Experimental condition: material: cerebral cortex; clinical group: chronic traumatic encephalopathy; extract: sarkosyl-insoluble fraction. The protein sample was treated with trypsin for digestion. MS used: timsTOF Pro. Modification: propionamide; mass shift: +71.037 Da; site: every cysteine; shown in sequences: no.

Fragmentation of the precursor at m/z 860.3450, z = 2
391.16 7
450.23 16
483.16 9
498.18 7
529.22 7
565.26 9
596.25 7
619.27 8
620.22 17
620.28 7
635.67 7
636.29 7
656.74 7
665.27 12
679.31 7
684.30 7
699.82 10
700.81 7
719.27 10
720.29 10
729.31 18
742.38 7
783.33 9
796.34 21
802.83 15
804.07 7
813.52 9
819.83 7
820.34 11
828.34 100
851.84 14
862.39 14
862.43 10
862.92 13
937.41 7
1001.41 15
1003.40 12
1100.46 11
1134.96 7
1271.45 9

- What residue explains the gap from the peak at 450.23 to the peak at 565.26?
  A residue mass of 115.03, that of aspartate (D), matches the observed gap of 115.03.

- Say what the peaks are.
  y4 at 450.23; b4 at 483.16; y5 at 565.26; y11(2+) at 619.27; b5 at 620.22; y12(2+) at 700.81; b6 at 719.27; y13(2+) at 729.31; y7 at 783.33; y14(2+) at 802.83; precursor-CH4SO(2+) at 828.34; precursor-NH3(2+) at 851.84; y9-CH4SO at 937.41; y9 at 1001.41

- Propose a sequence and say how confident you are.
  DM[+15.9949]GYHVSMM[+15.9949]ADSTSR - strong / DM[+15.9949]GYHVSM[+15.9949]MADSTSR - very weak